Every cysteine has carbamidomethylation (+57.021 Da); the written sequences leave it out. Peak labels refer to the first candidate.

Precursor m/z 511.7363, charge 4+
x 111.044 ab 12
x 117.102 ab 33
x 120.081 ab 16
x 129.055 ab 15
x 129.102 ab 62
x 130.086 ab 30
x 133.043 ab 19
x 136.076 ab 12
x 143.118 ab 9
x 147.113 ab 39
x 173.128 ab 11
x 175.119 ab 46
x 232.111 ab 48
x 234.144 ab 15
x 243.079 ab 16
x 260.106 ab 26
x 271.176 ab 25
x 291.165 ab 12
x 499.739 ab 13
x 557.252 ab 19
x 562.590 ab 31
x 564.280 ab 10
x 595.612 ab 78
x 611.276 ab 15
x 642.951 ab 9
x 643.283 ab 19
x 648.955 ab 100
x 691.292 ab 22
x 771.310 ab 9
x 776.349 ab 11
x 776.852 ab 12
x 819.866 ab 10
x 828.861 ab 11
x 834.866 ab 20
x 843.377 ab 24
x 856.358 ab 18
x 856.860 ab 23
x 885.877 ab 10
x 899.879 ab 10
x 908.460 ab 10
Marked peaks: 147.113 [y1 +K]; 234.144 [y2 +S]; 291.165 [y3 +G]; 564.280 [y5 +CL]; 499.739 [y8++ +RYD]; 557.252 [y9++ +N[+0.9840]]; 843.377 [y14++]; 562.590 [y14+++]; 595.612 [y15+++ +V]; 648.955 [y16+++ +C]; 260.106 [b2 +VC]; 129.102 [y1-H2O]; 130.086 [y1-NH3]; 834.866 [y14-NH3++]; 232.111 [a2]; 133.043 [imm(C(cam))]; 136.076 [imm(Y)]
Leading candidate: VCVSAEREN[+0.9840]RYDCLGSK
Confidence: very strong, 99%
Modifications: deamidation on N9 | Formula: C82H134N26O31S2 | Intensity explained: 60% | Bonds covered: 9 of 16 | Species: Homo sapiens | Order taken from the database: S4-E8, R10-D12, C13-L14

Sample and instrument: The sample material stems from Homo sapiens. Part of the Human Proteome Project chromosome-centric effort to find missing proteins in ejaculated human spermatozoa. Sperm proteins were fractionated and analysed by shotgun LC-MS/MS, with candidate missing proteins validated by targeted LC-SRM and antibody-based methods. Experimental condition: material: ejaculated spermatozoa. Proteins were digested with trypsin. Peptide fragmentation: HCD.